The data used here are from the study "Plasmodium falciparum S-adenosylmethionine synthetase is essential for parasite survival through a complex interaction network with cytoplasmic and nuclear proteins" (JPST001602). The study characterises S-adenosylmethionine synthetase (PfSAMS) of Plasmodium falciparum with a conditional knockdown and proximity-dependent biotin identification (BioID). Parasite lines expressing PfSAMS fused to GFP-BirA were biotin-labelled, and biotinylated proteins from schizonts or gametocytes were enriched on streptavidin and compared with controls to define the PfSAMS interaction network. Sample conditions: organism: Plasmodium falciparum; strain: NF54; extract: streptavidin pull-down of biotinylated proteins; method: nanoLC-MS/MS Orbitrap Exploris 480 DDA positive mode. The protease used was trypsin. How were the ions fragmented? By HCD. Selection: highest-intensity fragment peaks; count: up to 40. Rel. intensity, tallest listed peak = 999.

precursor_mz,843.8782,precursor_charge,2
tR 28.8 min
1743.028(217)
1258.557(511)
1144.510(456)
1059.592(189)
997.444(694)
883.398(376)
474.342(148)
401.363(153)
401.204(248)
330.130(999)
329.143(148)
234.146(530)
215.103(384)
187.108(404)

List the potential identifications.
  VDDVNFNC[Carbamidomethyl]NDFISK: 99%

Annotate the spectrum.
{"234.146": "y2", "883.398": "y7", "997.444": "y8", "1144.510": "y9", "1258.557": "y10", "215.103": "b2", "330.130": "b3", "187.108": "a2"}

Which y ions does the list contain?
y2, y7, y8, y9 and y10.